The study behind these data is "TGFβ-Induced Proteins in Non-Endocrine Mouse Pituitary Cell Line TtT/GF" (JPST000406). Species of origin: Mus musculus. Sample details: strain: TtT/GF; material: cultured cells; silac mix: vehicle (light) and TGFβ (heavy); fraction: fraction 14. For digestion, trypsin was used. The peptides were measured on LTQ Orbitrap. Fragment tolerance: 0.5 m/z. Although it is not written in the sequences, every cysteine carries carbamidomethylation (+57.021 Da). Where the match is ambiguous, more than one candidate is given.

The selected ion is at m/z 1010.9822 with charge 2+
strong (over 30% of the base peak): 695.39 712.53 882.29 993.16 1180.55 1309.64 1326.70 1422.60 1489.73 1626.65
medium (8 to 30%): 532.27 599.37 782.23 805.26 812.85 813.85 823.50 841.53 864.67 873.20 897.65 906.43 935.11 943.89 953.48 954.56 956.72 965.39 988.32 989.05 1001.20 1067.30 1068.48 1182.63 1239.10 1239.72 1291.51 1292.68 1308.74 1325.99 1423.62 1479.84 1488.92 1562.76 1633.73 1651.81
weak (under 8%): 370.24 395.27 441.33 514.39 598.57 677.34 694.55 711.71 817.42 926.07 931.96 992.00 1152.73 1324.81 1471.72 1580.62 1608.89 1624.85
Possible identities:
#1 TGVHHYSGNNIELGTACGK[Label:13C(6)] (prob. 0.99)
Modifications: a heavy SILAC label on K19 | Elemental formula: C78[13C]6H131N27O29S | Monoisotopic mass: 2019.9528 Da | Mass error: -1.5 ppm | Bond coverage: 17 of 18 | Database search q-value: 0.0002 | Source protein: Large ribosomal subunit protein eL30 (Rpl30, P62889) | Location: 69-87 | Observed mass: 2019.950 Da | Stretches of unproven order: T1-G2
Peak labels: 370.24 [y3]; 441.33 [y4]; 599.37 [y6]; 712.53 [y7]; 841.53 [y8]; 1068.48 [y10]; 1182.63 [y11]; 1239.72 [y12]; 1326.70 [y13]; 1489.73 [y14]; 1626.65 [y15]; 813.85 [y15++]; 882.29 [y16++]; 931.96 [y17++]; 395.27 [b4]; 532.27 [b5]; 695.39 [b6]; 782.23 [b7]; 953.48 [b9]; 1067.30 [b10]; 1180.55 [b11]; 1309.64 [b12]; 1422.60 [b13]; 1479.84 [b14]; 1580.62 [b15]; 1651.81 [b16]; 906.43 [b17++]; 935.11 [b18++]; 694.55 [y7-H2O]; 823.50 [y8-H2O]; 1308.74 [y13-H2O]; 1471.72 [y14-H2O]; 1608.89 [y15-H2O]; 514.39 [b5-H2O]; 677.34 [b6-H2O]; 1291.51 [b12-H2O]; 1562.76 [b15-H2O]; 1633.73 [b16-H2O]; 1152.73 [a11]; 1423.62 [b13 isotope]